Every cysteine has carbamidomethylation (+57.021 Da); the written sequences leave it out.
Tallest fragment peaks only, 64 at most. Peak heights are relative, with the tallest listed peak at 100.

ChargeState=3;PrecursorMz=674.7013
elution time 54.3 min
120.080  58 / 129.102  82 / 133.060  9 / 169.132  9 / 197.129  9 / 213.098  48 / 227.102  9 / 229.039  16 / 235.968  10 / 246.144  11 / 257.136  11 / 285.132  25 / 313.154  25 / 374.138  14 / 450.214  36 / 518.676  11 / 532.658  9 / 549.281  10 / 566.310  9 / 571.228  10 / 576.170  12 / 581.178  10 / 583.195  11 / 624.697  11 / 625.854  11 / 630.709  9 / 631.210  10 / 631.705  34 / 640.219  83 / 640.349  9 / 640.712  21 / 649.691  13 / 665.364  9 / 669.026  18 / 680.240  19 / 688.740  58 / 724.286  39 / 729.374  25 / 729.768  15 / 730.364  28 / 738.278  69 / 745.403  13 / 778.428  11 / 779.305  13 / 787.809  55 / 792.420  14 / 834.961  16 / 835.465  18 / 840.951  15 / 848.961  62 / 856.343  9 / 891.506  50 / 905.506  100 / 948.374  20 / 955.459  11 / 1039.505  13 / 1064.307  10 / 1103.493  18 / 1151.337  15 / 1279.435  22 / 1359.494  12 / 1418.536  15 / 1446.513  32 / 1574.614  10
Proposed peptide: KGAPERILDRCSSILLHG
Assignment confidence: 60%
Precursor neutral mass: 2021.082 Da
Matched peaks:
mz,ion
120.080,b3-H2O++
213.098,y2
669.026,precursor-NH3+++
792.420,b14++
848.961,b15++
905.506,b16++

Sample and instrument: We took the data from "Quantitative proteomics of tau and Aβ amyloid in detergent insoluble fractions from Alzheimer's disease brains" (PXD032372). Organism: Homo sapiens. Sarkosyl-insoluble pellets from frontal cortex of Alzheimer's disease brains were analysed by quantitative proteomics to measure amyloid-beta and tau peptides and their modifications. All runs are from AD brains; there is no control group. Sample details: material: frontal cortex; clinical group: Alzheimer's disease. Proteolysis: Lys-N. The fragmentation method was HCD, and the measurements were made on Orbitrap Eclipse.